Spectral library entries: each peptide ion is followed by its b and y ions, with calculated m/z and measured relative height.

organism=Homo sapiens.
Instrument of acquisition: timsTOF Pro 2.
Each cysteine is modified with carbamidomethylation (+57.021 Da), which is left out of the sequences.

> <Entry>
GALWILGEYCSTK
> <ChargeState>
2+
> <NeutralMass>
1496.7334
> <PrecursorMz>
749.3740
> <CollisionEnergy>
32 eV
#Mass height Annotation
242.150 54 b3
428.229 51 b4
541.313 71 b5
654.397 100 b6
658.286 34 y5
711.419 76 b7
787.329 42 y6
840.461 58 b8
844.351 71 y7
957.435 96 y8
1070.519 40 y9
1163.555 37 b10
1256.598 50 y10
END

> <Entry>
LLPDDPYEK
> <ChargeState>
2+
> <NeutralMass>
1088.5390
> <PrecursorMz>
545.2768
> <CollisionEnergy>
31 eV
#Mass height Annotation
227.175 96 b2
439.219 52 y3
536.271 100 y4
651.298 43 y5
766.325 97 y6
863.378 85 y7
976.462 52 y8
END

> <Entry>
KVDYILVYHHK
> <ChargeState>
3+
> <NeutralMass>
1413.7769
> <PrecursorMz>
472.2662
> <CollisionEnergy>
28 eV
#Mass height Annotation
284.172 60 y2
398.727 65 y6^2
421.231 65 y3
455.269 100 y7^2
506.261 42 b4
536.801 84 y8^2
584.294 97 y4
594.314 48 y9^2
619.345 61 b5
683.362 100 y5
732.429 60 b6
796.446 50 y6
831.497 38 b7
909.531 19 y7
END

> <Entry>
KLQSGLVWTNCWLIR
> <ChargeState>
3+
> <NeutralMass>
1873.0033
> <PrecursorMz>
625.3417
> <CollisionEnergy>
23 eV
#Mass height Annotation
401.287 48 y3
431.224 100 y6^2
457.277 42 b4
574.787 69 y8^2
587.366 55 y4
624.321 34 y9^2
627.382 41 b6
644.329 93 b11^2
726.451 56 b7
737.369 78 b12^2
747.397 47 y5
861.440 73 y6
912.530 44 b8
962.488 67 y7
END

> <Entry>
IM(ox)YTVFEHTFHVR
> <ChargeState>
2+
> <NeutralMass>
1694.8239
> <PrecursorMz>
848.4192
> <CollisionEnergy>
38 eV
#Mass height Annotation
261.127 63 b2
411.246 71 y3
424.190 69 b3
525.238 44 b4
558.315 44 y4
624.306 69 b5
659.362 100 y5
796.421 67 y6
925.464 24 y7
1072.532 64 y8
1171.601 42 y9
1272.648 28 y10
1285.592 39 b10
1422.651 5 b11
1435.712 15 y11
END

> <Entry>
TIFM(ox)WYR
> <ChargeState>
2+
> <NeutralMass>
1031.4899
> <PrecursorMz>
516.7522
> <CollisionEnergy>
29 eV
#Mass height Annotation
215.139 93 b2
338.182 39 y2
362.207 49 b3
524.262 100 y3
671.297 74 y4
818.365 68 y5
931.449 32 y6
END

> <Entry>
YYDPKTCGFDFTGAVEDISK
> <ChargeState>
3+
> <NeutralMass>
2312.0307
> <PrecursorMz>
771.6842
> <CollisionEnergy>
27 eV
#Mass height Annotation
327.134 13 b2
409.716 70 y8^2
442.161 56 b3
460.240 77 y9^2
462.256 23 y4
533.774 47 y10^2
566.742 58 b9^2
591.288 60 y11^2
591.298 38 y5
624.255 72 b10^2
667.309 45 b5
690.367 39 y6
697.790 89 b11^2
748.314 63 b12^2
761.404 37 y7
768.356 43 b6
773.348 67 y14^2
776.824 49 b13^2
812.343 68 b14^2
818.425 100 y8
861.877 27 b15^2
919.473 63 y9
928.387 35 b7
936.446 61 y17^2
985.408 31 b8
993.959 80 y18^2
1132.477 61 b9
1247.504 30 b10
1394.572 16 b11
1623.678 18 b14
END

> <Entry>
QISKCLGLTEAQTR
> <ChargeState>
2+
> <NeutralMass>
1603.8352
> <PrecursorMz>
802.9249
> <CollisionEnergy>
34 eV
#Mass height Annotation
329.182 69 b3
404.225 38 y3
475.262 100 y4
604.305 71 y5
617.308 69 b5
705.353 69 y6
730.392 66 b6
787.413 92 b7
818.437 65 y7
875.458 65 y8
900.497 64 b8
988.542 25 y9
1148.573 45 y10
1363.700 71 y12
END